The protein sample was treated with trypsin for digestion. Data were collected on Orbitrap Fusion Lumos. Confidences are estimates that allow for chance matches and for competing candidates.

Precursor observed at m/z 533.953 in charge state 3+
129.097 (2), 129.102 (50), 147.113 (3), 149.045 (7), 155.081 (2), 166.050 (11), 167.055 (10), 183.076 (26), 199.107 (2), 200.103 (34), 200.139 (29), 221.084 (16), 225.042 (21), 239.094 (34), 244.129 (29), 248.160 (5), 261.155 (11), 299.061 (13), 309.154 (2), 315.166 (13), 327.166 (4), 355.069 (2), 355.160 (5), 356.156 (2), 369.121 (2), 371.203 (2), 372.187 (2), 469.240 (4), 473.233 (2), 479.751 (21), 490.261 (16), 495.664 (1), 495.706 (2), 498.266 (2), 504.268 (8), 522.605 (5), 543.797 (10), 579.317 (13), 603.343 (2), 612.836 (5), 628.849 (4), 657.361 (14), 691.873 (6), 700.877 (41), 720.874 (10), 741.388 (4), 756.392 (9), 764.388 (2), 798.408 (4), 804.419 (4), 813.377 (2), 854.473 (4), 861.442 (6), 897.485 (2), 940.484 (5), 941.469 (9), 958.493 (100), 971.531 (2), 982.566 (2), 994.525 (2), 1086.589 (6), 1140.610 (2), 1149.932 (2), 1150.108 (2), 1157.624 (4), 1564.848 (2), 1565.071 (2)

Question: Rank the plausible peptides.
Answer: {"AQSGVAKPGSNITQNK": "very high"}

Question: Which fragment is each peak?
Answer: {"y1-H2O": 129.102, "y1": 147.113, "internal PG": 155.081, "b2-NH3": 183.076, "b2": 200.103, "internal AK": 200.139, "y2-NH3": 244.129, "y2": 261.155, "internal SNI": 315.166, "internal PGSN": 356.156, "y3-H2O": 371.203, "y3-NH3": 372.187, "internal PGSNI": 469.240, "y4-NH3": 473.233, "y9++": 479.751, "y4": 490.261, "y10++": 543.797, "y11++": 579.317, "y5": 603.343, "y12++": 628.849, "y13++": 657.361, "y14-H2O++": 691.873, "y14++": 700.877, "y15-NH3++": 756.392, "y7": 804.419, "y8": 861.442, "y9-H2O": 940.484, "y9-NH3": 941.469, "y9": 958.493, "y10": 1086.589, "y11": 1157.624}

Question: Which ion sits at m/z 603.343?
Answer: m/z 603.343 represents y5, namely the last 5 residues (ITQNK), charge 1+.

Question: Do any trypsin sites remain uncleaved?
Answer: Count: 0.

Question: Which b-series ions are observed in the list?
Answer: b2.